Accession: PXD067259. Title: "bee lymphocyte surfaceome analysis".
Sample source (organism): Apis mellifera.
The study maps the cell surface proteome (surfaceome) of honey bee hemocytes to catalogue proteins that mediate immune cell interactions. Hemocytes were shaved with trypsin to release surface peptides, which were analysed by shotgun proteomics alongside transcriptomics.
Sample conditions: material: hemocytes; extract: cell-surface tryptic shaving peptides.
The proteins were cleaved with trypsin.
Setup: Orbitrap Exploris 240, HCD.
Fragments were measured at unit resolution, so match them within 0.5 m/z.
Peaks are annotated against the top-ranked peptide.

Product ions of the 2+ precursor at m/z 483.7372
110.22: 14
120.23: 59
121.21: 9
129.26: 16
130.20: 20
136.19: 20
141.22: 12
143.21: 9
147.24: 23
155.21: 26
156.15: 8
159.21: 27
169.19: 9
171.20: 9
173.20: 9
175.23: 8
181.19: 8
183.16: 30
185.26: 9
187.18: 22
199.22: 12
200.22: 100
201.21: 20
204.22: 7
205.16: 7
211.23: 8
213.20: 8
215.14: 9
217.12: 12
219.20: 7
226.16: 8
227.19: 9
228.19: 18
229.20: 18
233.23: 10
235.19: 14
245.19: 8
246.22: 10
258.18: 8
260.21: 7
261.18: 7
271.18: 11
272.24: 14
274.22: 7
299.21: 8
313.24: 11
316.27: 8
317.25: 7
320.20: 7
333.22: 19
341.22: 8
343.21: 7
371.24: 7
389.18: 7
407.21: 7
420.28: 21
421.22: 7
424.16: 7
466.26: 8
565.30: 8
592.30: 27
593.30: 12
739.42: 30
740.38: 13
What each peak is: 120.23 (imm. F); 147.24 (y1); 159.21 (imm. W); 200.22 (a2); 211.23 (b2-NH3); 228.19 (b2); 316.27 (y2-NH3); 333.22 (y2); 420.28 (y3); 421.22 (y3 M+1); 592.30 (y5); 593.30 (y5 M+1); 739.42 (y6); 740.38 (y6 M+1)
Candidate peptides:
#1 NLFGDSWK (very high)
Mods: none; Molecular formula: C45H63N11O13; Matched intensity: 41%; Backbone bonds with an ion: 5 of 7; Taxon: Apis mellifera; Measured neutral mass: 965.460 Da; Termini: one end was not made by the enzyme